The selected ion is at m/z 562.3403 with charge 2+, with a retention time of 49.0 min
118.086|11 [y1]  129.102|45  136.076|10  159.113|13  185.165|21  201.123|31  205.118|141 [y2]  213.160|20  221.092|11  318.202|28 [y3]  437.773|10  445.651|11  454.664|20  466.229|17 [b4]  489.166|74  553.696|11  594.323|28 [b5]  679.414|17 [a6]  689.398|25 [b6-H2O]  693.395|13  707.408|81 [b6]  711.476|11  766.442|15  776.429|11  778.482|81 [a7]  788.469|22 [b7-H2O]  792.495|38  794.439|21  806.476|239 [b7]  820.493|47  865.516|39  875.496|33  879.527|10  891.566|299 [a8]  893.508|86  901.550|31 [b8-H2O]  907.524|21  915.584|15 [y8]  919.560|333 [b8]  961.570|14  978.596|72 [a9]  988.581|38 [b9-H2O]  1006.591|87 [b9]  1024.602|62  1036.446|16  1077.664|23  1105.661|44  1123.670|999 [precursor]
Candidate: [Gln->pyro-Glu]-QPKEKIVISV (secure, 99%)
Explained intensity: 77%
Bond coverage: 7 of 9
Residues whose order the peaks leave open: Q1-P2, K3-E4

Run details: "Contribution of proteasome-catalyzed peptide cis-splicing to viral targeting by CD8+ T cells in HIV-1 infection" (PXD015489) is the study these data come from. Source organism: Homo sapiens. The study asks whether proteasome-catalyzed peptide cis-splicing generates HLA class I-bound HIV-1 epitopes on infected cells. HLA-I peptides were immunoprecipitated from HIV-1-infected and uninfected human cell lines (C8166 T cells and CD4.221 single HLA allele transfectants) and sequenced de novo by LC-MS/MS to find spliced viral peptides. Sample details: strain: C8166; material: T cell line cells; treatment: uninfected; extract: HLA class I-bound peptides (W6/32 immunoprecipitation). The peptides under study were measured in the absence of a protease digestion step. Run on Orbitrap Fusion Lumos.